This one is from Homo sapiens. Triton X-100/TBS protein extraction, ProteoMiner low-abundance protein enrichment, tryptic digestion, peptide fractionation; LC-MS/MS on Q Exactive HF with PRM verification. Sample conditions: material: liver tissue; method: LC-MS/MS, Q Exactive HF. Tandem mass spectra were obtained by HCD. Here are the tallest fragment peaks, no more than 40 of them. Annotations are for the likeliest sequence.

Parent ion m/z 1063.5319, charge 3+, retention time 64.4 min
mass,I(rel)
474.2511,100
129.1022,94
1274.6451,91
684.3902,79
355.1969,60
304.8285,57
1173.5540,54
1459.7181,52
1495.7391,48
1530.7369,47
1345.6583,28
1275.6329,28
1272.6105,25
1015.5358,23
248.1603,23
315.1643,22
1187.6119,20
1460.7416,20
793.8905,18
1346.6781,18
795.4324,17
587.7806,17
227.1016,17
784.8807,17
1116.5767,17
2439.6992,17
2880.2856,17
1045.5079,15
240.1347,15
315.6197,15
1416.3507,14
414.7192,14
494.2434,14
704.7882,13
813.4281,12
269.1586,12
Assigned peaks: 248.1603 (y2), 474.2511 (y4), 684.3902 (y6), 813.4281 (y7), 1015.5358 (y9), 1116.5767 (y10), 1187.6119 (y11), 1274.6451 (y12), 1345.6583 (y13), 1459.7181 (y14), 1530.7369 (y15), 315.1643 (b4), 494.2434 (b11^2), 1173.5540 (b13), 1272.6105 (b14), 793.8905 (b17^2), 795.4324 (y7-H2O), 784.8807 (b17-H2O^2), 129.1022 (a2), 227.1016 (internal-EP), 355.1969 (internal-PEK)
Peptide call: VGGTKPAGGDFGEVLNSAANASATTTEPLPEKT picked at isotope +1, probability 90%
PTMs: none
Formula: C136H219N37O51
Monoisotopic mass: 3186.5681 Da
Protein: Tumor protein D52 (TPD52, P55327)
Species: Homo sapiens
Residues whose order the peaks leave open: V1-T4, K5-F11, G12-E13, L15-S17, P28-L29, P30-E31, K32-T33